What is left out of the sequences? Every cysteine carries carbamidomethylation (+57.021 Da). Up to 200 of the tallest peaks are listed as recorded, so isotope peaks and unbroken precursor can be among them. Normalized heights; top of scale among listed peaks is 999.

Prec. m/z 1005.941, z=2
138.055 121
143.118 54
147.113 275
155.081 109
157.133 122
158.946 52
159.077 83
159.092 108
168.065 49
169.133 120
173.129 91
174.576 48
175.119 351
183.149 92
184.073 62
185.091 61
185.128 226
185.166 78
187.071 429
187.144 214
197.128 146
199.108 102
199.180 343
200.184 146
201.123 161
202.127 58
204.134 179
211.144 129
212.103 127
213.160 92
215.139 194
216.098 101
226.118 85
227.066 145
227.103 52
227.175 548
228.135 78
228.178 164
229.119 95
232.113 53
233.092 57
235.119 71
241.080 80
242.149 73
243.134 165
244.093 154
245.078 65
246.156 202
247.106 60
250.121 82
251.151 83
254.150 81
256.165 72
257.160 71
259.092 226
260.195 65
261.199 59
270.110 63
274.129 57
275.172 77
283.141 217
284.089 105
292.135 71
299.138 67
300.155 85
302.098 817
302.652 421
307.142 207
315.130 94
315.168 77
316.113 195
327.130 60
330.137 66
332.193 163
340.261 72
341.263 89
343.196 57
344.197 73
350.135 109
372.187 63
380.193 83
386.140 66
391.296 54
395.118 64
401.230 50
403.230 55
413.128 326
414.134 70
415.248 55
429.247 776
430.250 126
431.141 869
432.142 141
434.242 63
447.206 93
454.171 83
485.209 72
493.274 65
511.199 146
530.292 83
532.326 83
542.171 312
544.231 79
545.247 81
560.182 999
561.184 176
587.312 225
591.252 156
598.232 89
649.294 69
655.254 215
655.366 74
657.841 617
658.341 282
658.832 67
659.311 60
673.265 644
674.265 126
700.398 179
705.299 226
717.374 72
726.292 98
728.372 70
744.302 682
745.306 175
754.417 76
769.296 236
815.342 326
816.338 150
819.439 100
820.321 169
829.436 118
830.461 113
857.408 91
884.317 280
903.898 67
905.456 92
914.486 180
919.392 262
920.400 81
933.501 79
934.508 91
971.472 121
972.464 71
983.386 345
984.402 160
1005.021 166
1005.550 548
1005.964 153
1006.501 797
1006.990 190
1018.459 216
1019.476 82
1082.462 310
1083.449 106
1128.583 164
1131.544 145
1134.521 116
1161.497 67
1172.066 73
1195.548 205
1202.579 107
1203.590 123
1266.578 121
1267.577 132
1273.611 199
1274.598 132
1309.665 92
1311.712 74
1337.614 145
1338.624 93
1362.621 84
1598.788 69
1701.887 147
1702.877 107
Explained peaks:
y1 +K 147.113
y2 +C 307.142
y3 +M[+15.9949] 454.171
y4 +G 511.199
y5 +S 598.232
y6 +G 655.254
y7 +N 769.296
y8 +D 884.317
y9 +V 983.386
y10 +V 1082.462
y11 +L 1195.548
y6-CH4SO 591.252
y7-CH4SO 705.299
y8-CH4SO 820.321
y9-CH4SO 919.392
y10-CH4SO 1018.459
y11-CH4SO 1131.544
y12-H2O 1274.598
a2 233.092
y9-CH4SO M+1 920.400
Potential peptides:
* [+42.0106]-M[+15.9949]AEEVTPLVVDNGSGM[+15.9949]CK | 90%
Modifications: acetylation on the N-terminus, oxidation on M1 and oxidation on M16
Calculated mass: 2009.8744 Da
Matched intensity: 14%
Stretches of unproven order: M1-P7

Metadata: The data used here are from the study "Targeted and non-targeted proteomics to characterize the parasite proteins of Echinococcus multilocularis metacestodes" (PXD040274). Organism(s): Echinococcus multilocularis. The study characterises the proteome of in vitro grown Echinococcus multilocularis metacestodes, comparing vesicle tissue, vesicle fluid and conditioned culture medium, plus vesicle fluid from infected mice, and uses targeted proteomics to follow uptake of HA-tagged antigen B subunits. Conditions of this sample: material: metacestode vesicle tissue; method: nanoLC C18, Q Exactive, data-dependent label-free. Proteolytic enzyme: trypsin. Fragmentation: HCD.